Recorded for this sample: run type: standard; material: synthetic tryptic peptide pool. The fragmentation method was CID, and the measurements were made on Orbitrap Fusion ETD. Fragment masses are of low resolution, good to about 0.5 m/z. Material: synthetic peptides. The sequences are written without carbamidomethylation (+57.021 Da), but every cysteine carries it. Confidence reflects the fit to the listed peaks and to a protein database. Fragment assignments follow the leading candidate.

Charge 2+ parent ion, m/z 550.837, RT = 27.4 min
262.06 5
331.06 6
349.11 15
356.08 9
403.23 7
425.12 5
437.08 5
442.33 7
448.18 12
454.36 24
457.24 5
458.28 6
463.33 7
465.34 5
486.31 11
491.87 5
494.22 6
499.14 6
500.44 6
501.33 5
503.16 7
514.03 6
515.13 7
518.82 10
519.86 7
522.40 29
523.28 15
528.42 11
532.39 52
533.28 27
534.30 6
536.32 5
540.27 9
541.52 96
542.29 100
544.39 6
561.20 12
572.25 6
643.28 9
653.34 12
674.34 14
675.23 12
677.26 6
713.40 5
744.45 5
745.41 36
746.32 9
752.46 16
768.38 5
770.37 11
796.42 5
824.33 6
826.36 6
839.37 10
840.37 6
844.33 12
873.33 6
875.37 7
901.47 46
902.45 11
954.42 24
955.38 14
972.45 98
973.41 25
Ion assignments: y2 at 262.06, y3 at 349.11, y4 at 448.18, y5 at 561.20, y6 at 674.34, y7 at 745.41, y8 at 844.33, y9 at 901.47, y10 at 972.45, b4 at 356.08, b6 at 540.27, b7 at 653.34, b8 at 752.46, b9 at 839.37, b10 at 954.42, y3-H2O at 331.06, y8-H2O at 826.36, p-H2O^2+ at 541.52, y7 M+1 at 746.32, b9 M+1 at 840.37, y9 M+1 at 902.45, b10 M+1 at 955.38, y10 M+1 at 973.41
Top hit: KAGVAILVSDK
Certainty: 99%
PTMs: none
Elemental formula: C49H89N13O15
Calculated mass: 1099.6601 Da
Matched intensity: 51%
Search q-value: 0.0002